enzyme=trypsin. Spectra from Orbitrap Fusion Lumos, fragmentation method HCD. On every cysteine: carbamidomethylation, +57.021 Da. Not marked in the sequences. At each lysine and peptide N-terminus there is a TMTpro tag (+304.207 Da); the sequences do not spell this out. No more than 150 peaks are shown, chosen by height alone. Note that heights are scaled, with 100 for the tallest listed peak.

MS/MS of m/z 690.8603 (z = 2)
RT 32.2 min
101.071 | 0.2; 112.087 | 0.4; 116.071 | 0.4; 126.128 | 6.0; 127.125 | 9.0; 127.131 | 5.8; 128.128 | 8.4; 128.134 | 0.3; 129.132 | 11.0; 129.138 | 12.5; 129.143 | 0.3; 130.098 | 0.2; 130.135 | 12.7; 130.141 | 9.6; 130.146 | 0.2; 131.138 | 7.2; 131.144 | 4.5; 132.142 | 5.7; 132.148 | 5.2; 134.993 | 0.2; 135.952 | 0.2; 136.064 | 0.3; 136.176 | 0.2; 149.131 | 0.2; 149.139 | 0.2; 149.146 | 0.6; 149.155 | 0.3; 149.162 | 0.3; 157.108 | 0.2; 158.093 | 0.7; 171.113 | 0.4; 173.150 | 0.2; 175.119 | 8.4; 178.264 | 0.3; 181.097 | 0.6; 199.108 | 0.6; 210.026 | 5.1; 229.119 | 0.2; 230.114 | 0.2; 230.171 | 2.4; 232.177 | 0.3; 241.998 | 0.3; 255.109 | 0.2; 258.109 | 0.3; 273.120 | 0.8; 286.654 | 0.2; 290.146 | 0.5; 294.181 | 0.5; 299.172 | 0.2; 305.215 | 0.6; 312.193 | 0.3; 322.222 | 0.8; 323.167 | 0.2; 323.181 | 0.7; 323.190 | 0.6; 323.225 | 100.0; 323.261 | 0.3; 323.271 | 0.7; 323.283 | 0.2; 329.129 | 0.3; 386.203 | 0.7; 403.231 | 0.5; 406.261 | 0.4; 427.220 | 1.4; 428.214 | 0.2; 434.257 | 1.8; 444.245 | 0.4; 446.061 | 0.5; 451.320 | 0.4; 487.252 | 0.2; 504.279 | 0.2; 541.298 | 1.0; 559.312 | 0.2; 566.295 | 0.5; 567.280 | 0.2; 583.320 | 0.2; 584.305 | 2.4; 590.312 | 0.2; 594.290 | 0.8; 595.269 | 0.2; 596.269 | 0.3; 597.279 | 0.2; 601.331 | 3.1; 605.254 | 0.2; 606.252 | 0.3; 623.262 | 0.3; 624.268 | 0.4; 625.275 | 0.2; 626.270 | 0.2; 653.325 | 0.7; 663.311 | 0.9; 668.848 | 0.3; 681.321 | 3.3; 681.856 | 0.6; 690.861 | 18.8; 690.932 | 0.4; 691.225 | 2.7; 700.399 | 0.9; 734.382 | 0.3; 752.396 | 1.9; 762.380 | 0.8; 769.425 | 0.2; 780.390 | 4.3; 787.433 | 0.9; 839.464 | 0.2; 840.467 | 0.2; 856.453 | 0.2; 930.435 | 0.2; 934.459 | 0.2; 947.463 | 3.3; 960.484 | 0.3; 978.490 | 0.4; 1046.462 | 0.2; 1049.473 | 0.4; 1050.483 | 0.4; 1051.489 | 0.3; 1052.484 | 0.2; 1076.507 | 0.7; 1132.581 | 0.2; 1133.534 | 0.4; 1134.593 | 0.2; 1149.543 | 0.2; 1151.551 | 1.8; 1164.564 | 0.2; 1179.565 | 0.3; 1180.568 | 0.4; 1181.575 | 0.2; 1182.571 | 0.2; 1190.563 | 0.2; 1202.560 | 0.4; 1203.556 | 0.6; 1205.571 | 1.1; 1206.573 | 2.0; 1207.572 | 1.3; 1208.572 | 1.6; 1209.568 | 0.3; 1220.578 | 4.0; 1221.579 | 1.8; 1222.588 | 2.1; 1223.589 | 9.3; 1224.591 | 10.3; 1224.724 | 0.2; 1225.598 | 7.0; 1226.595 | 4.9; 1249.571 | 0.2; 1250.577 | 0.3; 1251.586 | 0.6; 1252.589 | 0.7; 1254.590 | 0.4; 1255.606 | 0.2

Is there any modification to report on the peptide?
No, nothing to report.

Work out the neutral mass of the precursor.
Neutral mass: 1379.706 Da; formula: (m/z − 1.00728) × 2.

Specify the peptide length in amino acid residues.
9 residues.

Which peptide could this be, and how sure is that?
ECSVPTLDR, 99%

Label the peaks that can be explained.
[(690.861, "parent++"), (130.135, "tag reporter"), (129.138, "tag reporter"), (129.132, "tag reporter"), (130.141, "tag reporter"), (127.125, "tag reporter"), (128.128, "tag reporter"), (175.119, "y1"), (131.138, "tag reporter"), (126.128, "tag reporter"), (127.131, "tag reporter"), (132.142, "tag reporter"), (132.148, "tag reporter"), (131.144, "tag reporter"), (780.390, "b4"), (681.321, "b3"), (947.463, "y8"), (601.331, "y5"), (584.305, "y5-NH3"), (752.396, "a4"), (434.257, "b1"), (787.433, "y7"), (663.311, "b3-H2O"), (700.399, "y6"), (594.290, "b2"), (762.380, "b4-H2O"), (273.120, "y2-NH3"), (158.093, "y1-NH3"), (653.325, "a3"), (386.203, "y3-NH3"), (305.215, "intact tag"), (681.856, "parent-H2O++"), (566.295, "a2"), (290.146, "y2"), (403.231, "y3"), (978.490, "b6"), (112.087, "immonium R-NH3"), (406.261, "a1"), (128.134, "tag reporter"), (129.143, "tag reporter"), (960.484, "b6-H2O"), (487.252, "y4-NH3"), (130.146, "tag reporter"), (930.435, "y8-NH3"), (157.108, "y1-H2O"), (583.320, "y5-H2O"), (504.279, "y4"), (769.425, "y7-H2O")]

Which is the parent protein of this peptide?
Complement factor H (Cfh, P06909), residues 568 to 576.

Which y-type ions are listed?
y1, y2, y3, y4, y5, y6, y7 and y8.

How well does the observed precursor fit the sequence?
Calculated m/z 690.8593 implies an error of +1.5 ppm.

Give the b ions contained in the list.
b1, b2, b3, b4 and b6.